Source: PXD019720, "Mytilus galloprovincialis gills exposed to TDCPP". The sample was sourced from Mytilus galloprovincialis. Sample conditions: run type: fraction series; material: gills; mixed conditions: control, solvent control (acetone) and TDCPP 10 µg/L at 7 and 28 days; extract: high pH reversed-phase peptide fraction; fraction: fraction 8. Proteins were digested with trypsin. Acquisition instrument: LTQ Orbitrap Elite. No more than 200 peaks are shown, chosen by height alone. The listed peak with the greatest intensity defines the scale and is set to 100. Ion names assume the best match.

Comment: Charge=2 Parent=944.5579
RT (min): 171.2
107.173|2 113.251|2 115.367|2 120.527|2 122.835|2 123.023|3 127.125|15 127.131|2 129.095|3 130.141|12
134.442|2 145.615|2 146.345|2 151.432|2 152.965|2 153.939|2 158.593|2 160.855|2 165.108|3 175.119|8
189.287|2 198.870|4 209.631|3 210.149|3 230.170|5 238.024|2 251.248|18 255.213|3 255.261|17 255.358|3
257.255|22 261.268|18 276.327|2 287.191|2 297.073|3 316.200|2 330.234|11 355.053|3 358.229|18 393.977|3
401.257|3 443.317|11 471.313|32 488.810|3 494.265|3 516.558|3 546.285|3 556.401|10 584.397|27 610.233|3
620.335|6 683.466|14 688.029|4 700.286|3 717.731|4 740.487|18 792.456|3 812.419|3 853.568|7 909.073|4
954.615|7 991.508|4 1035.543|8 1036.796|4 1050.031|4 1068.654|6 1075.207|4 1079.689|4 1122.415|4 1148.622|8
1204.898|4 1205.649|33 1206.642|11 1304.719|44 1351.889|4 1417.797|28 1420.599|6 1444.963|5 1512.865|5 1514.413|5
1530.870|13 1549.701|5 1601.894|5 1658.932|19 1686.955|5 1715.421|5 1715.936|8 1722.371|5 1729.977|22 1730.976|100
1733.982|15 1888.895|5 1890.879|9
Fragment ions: 175.119 = y_1 +R, 620.335 = y_6, 1035.543 = y_10, 1148.622 = y_11 +I, 1205.649 = y_12 +G, 1304.719 = y_13 +V, 1417.797 = y_14 +I, 1530.870 = y_15 +L, 287.191 = b_1 +[+229.1629]-G, 358.229 = b_2 +A, 471.313 = b_3 +L, 584.397 = b_4 +I, 683.466 = b_5 +V, 740.487 = b_6 +G, 853.568 = b_7 +I, 954.615 = b_8 +T, 1068.654 = b_9 +N, 546.285 = y_5-NH3, 1512.865 = y_15-H2O, 792.456 = y_16-H2O^2, 330.234 = a_2, 443.317 = a_3, 556.401 = a_4, 230.170 = cleaved tag, 127.125 = reporter ion, 127.131 = reporter ion, 130.141 = reporter ion, 1206.642 = y_12 isotope
Suggested sequence: [+229.1629]-GALIVGITNTVGSTISR (0.99)
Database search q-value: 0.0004 | Protein: glutamine--fructose-6-phosphate transaminase (isomerizing) (MGAL_10B021185, A0A8B6EZL0) | Residues: 289-305 | Organism: Mytilus galloprovincialis | Order not fixed by the main ion series: T10-V11, G12-S16